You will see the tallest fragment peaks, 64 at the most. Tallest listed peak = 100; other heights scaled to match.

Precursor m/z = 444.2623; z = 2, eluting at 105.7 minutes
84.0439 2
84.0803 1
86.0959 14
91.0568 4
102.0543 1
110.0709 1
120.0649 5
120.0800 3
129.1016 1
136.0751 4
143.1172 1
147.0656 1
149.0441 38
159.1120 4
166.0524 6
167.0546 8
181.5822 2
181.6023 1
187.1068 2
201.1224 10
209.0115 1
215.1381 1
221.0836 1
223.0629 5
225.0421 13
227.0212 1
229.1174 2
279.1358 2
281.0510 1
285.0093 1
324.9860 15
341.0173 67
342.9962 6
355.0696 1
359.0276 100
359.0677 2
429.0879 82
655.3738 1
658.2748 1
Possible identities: {"SVLGQLGIT": "tentative, 45%", "something unlisted": "tentative, 55%"}
Fragment assignments: Q-NH3 immonium 84.0439; L/I immonium 86.0959; y1-H2O 102.0543; y1 120.0649; a2 159.1120; b2 187.1068; y2-H2O 215.1381; b7 655.3738

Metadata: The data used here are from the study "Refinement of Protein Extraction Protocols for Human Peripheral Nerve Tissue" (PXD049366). The sample derives from Homo sapiens. Digestion of the proteins employed trypsin. These are HCD spectra acquired on Orbitrap Eclipse.